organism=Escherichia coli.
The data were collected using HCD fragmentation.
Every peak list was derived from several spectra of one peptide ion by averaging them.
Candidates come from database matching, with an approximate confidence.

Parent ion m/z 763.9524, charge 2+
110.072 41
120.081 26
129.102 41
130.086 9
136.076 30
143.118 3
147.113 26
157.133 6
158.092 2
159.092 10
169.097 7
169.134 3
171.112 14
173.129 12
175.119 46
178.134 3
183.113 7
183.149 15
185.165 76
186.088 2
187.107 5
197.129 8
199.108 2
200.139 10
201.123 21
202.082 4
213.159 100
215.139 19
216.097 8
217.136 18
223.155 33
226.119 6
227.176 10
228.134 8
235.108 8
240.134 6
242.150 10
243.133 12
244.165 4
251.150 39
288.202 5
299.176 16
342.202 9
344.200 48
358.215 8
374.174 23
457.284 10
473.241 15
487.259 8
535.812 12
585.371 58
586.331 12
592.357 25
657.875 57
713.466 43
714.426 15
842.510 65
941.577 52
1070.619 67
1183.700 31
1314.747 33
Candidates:
  VIMLEVEKPTVIR (confidence 99%)
Modifications: none; Elemental formula: C69H123N17O19S; Calculated mass: 1525.8902 Da; Protein's organism: Escherichia coli; Order not shown by the fragments: V1-I2, P9-V11
Annotated peaks:
175.119	y1
288.202	y2
585.371	y5
713.466	y6
842.510	y7
941.577	y8
1070.619	y9
535.812	y9^2
1183.700	y10
592.357	y10^2
1314.747	y11
657.875	y11^2
213.159	b2
344.200	b3
457.284	b4
586.331	b5
158.092	y1-NH3
185.165	a2
171.112	int(PT-CO)
173.129	int(TV-CO)
183.113	int(TV-H2O)
199.108	int(PT)
201.123	int(TV)
215.139	int(LE-CO)
243.133	int(LE)
342.202	int(LEV)
358.215	int(IML)
374.174	int(MLE)
473.241	int(MLEV)
487.259	int(IMLE)